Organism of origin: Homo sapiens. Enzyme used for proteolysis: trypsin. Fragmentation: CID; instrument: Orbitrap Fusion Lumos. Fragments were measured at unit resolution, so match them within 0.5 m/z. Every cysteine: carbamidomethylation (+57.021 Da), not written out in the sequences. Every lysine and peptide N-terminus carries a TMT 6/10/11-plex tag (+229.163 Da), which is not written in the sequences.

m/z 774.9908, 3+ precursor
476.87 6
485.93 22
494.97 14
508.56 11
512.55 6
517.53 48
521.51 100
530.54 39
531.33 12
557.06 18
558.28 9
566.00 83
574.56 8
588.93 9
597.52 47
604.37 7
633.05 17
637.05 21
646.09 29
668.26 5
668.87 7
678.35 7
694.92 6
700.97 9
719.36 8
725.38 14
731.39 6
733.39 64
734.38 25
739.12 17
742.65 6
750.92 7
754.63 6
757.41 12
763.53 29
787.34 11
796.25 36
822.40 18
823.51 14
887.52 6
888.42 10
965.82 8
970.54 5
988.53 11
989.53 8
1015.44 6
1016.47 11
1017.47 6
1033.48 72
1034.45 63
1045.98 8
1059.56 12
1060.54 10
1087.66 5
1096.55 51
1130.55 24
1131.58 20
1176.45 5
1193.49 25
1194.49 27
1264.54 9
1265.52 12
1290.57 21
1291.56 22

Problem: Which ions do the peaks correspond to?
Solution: y5 = 678.35; y7 +GS = 822.40; y9 +PN = 1033.48; y9^2 = 517.53; y10 +C = 1193.49; y10^2 = 597.52; y11 +A = 1264.54; y11^2 = 633.05; y12^2 +A = 668.26; y15^2 +PGT = 796.25; b4 = 604.37; b5 +E = 733.39; b7 +PG = 887.52; b8 +T = 988.53; b8^2 = 494.97; b9 +A = 1059.56; b9^2 = 530.54; b10 +A = 1130.55; b10^2 = 566.00; b11 +C = 1290.57; b11^2 = 646.09; y9-H2O = 1015.44; y9-NH3 = 1016.47; y10-NH3 = 1176.45; b8-H2O = 970.54; b11-H2O^2 = 637.05; b5 isotope = 734.38; b8 isotope = 989.53; y9-NH3 isotope = 1017.47; b9 isotope = 1060.54; b10 isotope = 1131.58

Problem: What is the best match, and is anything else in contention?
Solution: DGSDEPGTAACPNGSFHCTN (99%)

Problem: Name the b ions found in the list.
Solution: b4, b5, b7, b8, b9, b10 and b11.

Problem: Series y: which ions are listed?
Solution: y5, y7, y9, y10, y11, y12 and y15.